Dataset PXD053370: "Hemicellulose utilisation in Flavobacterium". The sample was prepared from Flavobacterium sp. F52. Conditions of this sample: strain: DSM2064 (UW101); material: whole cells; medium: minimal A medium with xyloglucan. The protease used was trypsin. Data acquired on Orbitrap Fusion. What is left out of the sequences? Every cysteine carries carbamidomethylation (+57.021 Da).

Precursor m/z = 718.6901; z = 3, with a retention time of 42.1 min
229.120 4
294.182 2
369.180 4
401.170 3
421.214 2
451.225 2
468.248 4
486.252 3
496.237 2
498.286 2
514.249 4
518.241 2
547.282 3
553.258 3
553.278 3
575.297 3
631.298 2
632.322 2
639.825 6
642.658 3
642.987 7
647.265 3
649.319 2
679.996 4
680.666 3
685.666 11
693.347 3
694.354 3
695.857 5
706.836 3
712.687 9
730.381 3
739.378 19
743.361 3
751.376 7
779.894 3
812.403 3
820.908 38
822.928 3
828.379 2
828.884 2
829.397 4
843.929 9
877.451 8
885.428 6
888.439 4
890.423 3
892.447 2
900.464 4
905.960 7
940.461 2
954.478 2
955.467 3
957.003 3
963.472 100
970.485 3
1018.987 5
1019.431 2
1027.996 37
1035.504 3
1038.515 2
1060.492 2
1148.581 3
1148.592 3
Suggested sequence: VEDGIYSLELFHGPTMAFK
Estimated confidence: 0.99
Modified residues: none | Elemental formula: C100H148N22O29S | Calculated monoisotopic mass: 2153.0503 Da | Mass error: -0.9 ppm | Explained intensity: 69% | Cleavages seen: 13 of 18 | Protein match: Threonine synthase (thrC, A0AAC9GHL5) | Order not shown by the fragments: L8-E9, P14-A17, F18-K19
What each peak is:
b2	229.120
y2	294.182
b4	401.170
a5	486.252
b5-H2O	496.237
b5	514.249
y18^3	685.666
b12-H2O^2	693.347
y6	694.354
y12^2	695.857
precursor-H2O^3	712.687
y13^2	739.378
y7	751.376
y14-NH3^2	812.403
y14^2	820.908
y15^2	877.451
y8	888.439
y16^2	905.960
y17-H2O^2	954.478
y17^2	963.472
y18-H2O^2	1018.987
y18^2	1027.996
y9	1035.504
y10	1148.592